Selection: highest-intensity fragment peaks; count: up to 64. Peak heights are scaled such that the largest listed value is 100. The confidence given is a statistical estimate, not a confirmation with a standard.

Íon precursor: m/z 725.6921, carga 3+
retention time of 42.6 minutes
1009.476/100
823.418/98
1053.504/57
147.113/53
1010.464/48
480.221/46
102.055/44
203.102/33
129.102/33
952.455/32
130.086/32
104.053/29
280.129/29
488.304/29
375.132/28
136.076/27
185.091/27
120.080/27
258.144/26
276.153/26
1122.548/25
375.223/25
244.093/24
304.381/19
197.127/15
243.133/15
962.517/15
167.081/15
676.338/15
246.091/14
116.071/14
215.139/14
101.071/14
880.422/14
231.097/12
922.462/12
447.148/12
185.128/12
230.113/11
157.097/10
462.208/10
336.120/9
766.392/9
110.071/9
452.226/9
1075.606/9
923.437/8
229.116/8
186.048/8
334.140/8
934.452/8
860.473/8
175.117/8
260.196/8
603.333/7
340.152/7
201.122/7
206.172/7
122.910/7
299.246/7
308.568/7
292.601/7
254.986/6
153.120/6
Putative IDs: {"SPSAHPVFGEITEGYDLVEK": 0.99}
Modifications: none
Monoisotopic mass: 2174.0532 Da
Error: +0.6 ppm
Matched intensity: 73%
Cleavages seen: 14 of 19
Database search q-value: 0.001
Source protein: peptidylprolyl isomerase (PCOR1329_LOCUS2838, A0ABN9PI01)
Precursor neutral mass: 2174.054 Da
Residues the ladder does not order: S1-P2, S3-H5, P6-V7, E13-G14
Matched peaks:
147.113,y1 +K
276.153,y2 +E
375.223,y3 +V
488.304,y4 +L
603.333,y5 +D
766.392,y6 +Y
952.455,y8 +EG
1053.504,y9 +T
185.091,b2 +SP
480.221,b5 +SAH
676.338,b7 +PV
823.418,b8 +F
880.422,b9 +G
1009.476,b10 +E
1122.548,b11 +I
129.102,y1-H2O
130.086,y1-NH3
258.144,y2-H2O
934.452,y8-H2O
167.081,b2-H2O
462.208,b5-H2O
280.129,b6-H2O^2
157.097,a2
452.226,a5
197.127,int. PV
201.122,int. DL-CO
203.102,int. TE-CO
215.139,int. IT
229.116,int. DL
231.097,int. TE
243.133,int. EI
334.140,int. FGE
336.120,int. GYD
102.055,imm E
110.071,imm H
120.080,imm F
136.076,imm Y

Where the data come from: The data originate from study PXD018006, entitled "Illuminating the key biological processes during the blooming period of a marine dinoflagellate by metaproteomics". Material from Prorocentrum donghaiense was analysed. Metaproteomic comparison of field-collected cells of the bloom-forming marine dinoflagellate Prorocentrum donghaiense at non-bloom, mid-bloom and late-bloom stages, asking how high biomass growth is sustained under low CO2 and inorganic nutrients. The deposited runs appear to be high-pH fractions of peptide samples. Sample details: material: cells (field phytoplankton); setting: coastal sea, dinoflagellate bloom area; extract: tryptic peptides, high-pH reversed-phase fraction. Digestion was done with trypsin. Instrument = Q Exactive HF; fragmentation = HCD.